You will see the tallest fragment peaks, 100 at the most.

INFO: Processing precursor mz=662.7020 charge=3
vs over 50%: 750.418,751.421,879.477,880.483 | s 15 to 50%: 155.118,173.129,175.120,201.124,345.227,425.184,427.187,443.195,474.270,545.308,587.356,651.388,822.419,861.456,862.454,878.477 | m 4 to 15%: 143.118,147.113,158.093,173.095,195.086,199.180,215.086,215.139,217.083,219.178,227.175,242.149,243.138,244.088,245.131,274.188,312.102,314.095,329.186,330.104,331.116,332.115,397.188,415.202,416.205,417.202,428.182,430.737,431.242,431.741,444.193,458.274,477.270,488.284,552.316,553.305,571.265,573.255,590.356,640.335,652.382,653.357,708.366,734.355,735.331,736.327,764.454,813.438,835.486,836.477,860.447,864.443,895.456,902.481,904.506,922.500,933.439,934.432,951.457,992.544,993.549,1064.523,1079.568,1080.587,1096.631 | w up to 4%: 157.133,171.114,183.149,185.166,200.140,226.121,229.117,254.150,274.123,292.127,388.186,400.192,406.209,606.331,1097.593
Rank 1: (+57.02)-LPNGLVIASLENYSPVSR (40%)
Fragment ions: 143.12 a1; 158.09 y1-NH3; 171.11 b1; 175.12 y1; 458.27 y4; 545.31 y5; 552.32 b5; 651.39 b6; 708.37 y6; 764.45 b7; 822.42 y7; 933.44 y8-H2O; 934.43 y8-NH3; 951.46 y8; 1064.52 y9

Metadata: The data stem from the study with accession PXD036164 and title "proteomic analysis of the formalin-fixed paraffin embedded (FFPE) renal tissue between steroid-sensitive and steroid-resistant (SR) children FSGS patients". Origin (species): Homo sapiens. The sample: material: kidney biopsy, formalin-fixed paraffin-embedded; clinical group: focal segmental glomerulosclerosis (children). Cleavage enzyme: trypsin. Instrument = Q Exactive HF; fragmentation = HCD.